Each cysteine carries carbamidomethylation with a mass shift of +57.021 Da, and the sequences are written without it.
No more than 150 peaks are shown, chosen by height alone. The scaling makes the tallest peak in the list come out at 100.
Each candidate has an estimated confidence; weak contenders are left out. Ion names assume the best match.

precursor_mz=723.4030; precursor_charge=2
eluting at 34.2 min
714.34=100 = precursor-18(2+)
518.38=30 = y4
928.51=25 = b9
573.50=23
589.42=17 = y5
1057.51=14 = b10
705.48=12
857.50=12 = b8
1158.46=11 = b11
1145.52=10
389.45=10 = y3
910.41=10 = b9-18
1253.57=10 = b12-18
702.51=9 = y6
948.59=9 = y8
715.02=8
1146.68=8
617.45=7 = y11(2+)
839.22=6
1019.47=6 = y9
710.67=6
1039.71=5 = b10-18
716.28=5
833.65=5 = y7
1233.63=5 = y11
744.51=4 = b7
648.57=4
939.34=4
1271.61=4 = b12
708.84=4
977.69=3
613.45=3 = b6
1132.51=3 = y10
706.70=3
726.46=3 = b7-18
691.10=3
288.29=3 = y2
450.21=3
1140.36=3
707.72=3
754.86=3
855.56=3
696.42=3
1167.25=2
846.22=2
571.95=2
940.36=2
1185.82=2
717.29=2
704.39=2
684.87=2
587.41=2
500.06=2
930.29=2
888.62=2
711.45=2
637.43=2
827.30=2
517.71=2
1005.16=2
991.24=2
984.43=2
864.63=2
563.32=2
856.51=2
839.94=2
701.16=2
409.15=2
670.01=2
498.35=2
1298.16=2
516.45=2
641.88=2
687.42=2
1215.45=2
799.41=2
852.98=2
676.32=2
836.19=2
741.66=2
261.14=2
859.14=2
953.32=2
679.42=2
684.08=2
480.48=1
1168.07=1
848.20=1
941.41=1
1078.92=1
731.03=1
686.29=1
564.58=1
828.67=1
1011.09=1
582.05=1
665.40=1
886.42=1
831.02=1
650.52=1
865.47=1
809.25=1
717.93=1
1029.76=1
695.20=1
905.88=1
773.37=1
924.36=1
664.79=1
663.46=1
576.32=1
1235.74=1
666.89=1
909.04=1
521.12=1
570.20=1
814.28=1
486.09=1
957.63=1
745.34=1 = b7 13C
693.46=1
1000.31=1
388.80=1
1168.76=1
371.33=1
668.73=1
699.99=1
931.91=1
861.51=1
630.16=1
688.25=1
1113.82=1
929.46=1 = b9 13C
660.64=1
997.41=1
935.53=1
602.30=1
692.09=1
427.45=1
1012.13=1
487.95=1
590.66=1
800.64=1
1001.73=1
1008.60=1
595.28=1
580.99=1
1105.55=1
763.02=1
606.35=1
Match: VLTLADMLAETIR 0.99
Mods: none
Precursor mass error: -3.1 ppm
Precursor neutral mass: 1444.791 Da
Order not fixed by the main ion series: V1-L2

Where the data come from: Protein digestion was performed with trypsin. How were the spectra acquired? On LTQ Orbitrap, using CID. Fragment m/z values are accurate only to about 0.5.